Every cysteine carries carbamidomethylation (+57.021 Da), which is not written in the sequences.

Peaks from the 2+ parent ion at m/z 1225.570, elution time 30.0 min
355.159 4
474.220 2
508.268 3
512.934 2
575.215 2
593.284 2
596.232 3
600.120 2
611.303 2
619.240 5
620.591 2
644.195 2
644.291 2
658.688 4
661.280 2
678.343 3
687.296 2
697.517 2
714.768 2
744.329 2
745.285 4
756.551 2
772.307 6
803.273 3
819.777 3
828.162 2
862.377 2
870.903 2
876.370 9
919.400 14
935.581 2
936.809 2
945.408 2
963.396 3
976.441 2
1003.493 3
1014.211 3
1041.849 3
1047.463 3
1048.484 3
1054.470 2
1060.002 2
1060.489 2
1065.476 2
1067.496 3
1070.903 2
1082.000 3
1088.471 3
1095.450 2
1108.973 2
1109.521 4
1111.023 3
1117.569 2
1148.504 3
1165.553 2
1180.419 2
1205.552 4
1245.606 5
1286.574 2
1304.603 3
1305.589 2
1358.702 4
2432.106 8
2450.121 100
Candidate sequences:
1. MTVGDDGSLSEIVVQGDDQEVEK: very strong, 99%
Chemical formula: C100H164N26O43S
Monoisotopic mass: 2449.1166 Da
Share of listed intensity explained: 57%
Bond coverage: 11 of 22
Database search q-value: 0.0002
Observed mass: 2449.125 Da
Residues whose order the peaks leave open: M1-T2, G4-D6, G7-L9, D17-K23
Peak labels: 619.240 is b6 | 745.285 is b8-18 | 862.377 is y7 | 876.370 is b9 | 919.400 is y8 | 945.408 is b10-18 | 963.396 is b10 | 1047.463 is y9 | 1060.002 is y20^2 | 1109.521 is y21^2 | 1205.552 is b12 | 1245.606 is y11 | 1286.574 is b13-18 | 1304.603 is b13 | 1358.702 is y12 | 2450.121 is precursor

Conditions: Organism: Nicotiana benthamiana. Conditions of this sample: material: leaf; treatment: TurboID-EYFP-p14 (bait); extract: streptavidin enrichment of biotinylated proteins; dose: 200 µM biotin; time: 40 h post-infiltration plus 6 h biotin; method: timsTOF Pro 2, DDA. Cleaved with trypsin.